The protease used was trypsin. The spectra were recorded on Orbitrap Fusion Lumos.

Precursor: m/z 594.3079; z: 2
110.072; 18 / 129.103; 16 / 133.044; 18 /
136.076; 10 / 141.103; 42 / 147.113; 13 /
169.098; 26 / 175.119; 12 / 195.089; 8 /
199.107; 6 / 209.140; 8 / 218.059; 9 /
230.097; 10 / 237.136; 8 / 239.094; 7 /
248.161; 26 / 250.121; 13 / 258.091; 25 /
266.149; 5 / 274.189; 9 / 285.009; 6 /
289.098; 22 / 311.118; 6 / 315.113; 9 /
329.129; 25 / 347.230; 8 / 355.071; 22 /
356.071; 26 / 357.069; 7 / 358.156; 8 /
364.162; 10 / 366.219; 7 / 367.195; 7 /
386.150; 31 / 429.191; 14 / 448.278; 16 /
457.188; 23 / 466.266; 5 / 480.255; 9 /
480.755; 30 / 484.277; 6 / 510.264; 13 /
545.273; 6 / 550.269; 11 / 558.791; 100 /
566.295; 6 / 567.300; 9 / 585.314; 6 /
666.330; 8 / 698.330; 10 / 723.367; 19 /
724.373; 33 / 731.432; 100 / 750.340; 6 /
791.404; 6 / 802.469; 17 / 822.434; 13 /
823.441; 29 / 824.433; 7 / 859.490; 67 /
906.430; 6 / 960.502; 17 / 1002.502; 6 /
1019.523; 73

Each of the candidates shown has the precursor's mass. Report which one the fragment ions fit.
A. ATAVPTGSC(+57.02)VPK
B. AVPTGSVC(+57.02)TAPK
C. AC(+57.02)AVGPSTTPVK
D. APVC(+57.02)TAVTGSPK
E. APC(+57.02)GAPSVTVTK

Option E: APC(+57.02)GAPSVTVTK.

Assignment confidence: 0.99
Fragment matches: 147.113 is y1 | 248.161 is y2 | 347.230 is y3 | 448.278 is y4 | 731.432 is y7 | 366.219 is y7++ | 802.469 is y8 | 859.490 is y9 | 1019.523 is y10 | 510.264 is y10++ | 558.791 is y11++ | 169.098 is b2 | 329.129 is b3 | 386.150 is b4 | 457.188 is b5 | 129.103 is y1-H2O | 1002.502 is y10-NH3 | 311.118 is b3-H2O | 141.103 is a2 | 358.156 is a4 | 429.191 is a5 | 218.059 is C(+57.02)G internal | 230.097 is PC(+57.02)-CO internal | 258.091 is PC(+57.02) internal | 289.098 is C(+57.02)GA internal | 315.113 is PC(+57.02)G internal | 484.277 is PSVTV internal | 133.044 is C(cam) immonium